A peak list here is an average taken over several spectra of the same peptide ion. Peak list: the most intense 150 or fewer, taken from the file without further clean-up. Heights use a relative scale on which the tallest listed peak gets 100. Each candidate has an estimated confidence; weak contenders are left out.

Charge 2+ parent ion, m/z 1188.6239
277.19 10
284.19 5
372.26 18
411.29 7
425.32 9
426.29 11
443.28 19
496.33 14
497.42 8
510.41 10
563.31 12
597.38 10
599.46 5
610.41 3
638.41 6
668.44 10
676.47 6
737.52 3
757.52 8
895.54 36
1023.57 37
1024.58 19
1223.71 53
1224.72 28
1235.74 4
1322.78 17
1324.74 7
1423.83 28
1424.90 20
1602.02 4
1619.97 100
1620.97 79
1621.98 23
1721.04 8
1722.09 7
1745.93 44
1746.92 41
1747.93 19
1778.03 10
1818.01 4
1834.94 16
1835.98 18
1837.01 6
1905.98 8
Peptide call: VAASAAAGGTPVTVTVEPSTLSFSR (highly likely, 90%)
Theoretical neutral mass: 2375.2333 Da
Explained intensity: 65%
What each peak is:
372.26,a5
443.28,a6
496.33,y4
599.46,b8
638.41,b9-18
757.52,b10
1023.57,y9
1024.58,y9 M+1
1223.71,y11
1224.72,y11 M+1
1322.78,y12
1423.83,y13
1424.90,y13 M+1
1602.02,y15-18
1619.97,y15
1620.97,y15 M+1
1721.04,y16
1722.09,y16 M+1
1778.03,y17
1818.01,y18-17
1834.94,y18
1835.98,y18 M+1
1905.98,y19

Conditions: Sample organism: Zea mays. Fragmentation by HCD. Fragments were measured at unit resolution, so match them within 0.5 m/z.